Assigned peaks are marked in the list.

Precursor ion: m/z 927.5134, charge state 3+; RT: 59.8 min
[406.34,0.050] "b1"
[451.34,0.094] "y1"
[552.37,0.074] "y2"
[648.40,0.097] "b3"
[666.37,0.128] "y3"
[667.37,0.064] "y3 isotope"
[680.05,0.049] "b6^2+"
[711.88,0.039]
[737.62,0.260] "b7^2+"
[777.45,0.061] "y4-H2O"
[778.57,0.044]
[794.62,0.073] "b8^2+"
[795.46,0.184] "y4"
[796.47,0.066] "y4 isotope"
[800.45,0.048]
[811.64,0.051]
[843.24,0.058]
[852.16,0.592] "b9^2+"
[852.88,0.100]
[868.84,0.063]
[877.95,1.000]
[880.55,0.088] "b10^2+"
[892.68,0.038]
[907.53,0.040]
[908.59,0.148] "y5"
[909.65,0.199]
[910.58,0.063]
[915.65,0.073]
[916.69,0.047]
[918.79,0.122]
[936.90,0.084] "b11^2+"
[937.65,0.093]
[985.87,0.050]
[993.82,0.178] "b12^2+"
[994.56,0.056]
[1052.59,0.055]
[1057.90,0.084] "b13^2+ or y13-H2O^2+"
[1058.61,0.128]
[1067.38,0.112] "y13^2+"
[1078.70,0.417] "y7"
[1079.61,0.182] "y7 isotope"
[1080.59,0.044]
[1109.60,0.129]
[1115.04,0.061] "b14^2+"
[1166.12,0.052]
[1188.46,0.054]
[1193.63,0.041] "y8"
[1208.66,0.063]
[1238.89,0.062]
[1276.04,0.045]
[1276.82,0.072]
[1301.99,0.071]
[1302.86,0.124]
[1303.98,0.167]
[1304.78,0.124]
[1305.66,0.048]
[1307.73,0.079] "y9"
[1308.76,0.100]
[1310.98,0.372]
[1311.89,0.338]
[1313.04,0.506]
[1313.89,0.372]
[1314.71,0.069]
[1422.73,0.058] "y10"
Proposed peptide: [TMTpro]-TIEYDK[TMTpro]DNDGLIENTK[TMTpro] (confident)
Chemical formula: C103[13C]21H201N23[15N]6O41 | Error: +4.4 ppm | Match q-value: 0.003 | Precursor neutral mass: 2779.518 Da | Stretches of unproven order: I2-E3, Y4-K6

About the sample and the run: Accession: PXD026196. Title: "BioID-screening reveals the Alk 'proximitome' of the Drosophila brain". Sample source (organism): Drosophila melanogaster. Sample details: material: larval brain; extract: streptavidin pull-down of biotinylated proteins. The protease used was trypsin. Fragmentation by CID; spectra measured on Orbitrap Fusion Lumos. Fragment masses are of low resolution, good to about 0.5 m/z.